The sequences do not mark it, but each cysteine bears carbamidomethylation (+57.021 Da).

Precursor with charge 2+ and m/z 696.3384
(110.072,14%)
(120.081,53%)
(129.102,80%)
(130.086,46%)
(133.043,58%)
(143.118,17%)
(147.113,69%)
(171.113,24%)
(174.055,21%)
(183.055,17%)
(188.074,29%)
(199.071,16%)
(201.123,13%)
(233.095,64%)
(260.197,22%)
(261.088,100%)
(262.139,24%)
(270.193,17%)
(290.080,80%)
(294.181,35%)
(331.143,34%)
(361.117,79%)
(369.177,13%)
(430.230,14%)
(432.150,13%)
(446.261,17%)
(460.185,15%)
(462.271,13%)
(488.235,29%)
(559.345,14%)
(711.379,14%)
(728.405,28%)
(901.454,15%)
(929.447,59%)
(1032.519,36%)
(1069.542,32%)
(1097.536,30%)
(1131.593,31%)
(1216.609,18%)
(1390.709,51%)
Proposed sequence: MEVDDDKLGELK, 99%
Formula: C58H98N14O23S | Theoretical neutral mass: 1390.6650 Da | Error: -2.0 ppm | Intensity explained: 35% | Bonds covered: 6 of 11 | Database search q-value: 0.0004 | From protein: Uncharacterized protein LOC118276713 (LOC118276713, A0A9R0EQH3) | Residues: 828-839 | Organism: Spodoptera frugiperda | Measured neutral mass: 1390.662 Da | Order taken from the database: M1-E2, D4-K7, G9-E10
Matched peaks:
ion	m/z
y1-18	129.102
y1-17	130.086
y1	147.113
a2	233.095
y2	260.197
b2	261.088
y4	446.261
y5	559.345
y9	1032.519
y10	1131.593

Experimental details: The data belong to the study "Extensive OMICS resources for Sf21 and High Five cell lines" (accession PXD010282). Species listed for the study: Spodoptera frugiperda and Trichoplusia ni. Sample conditions: strain: Sf21; material: cells; extract: tryptic peptides, high pH reversed-phase prefractionated; method: MaxQuant Andromeda peak list, HCD FTMS. Proteins were subjected to digestion with trypsin. Fragments with a clear isotope pattern were recalculated as singly charged ions.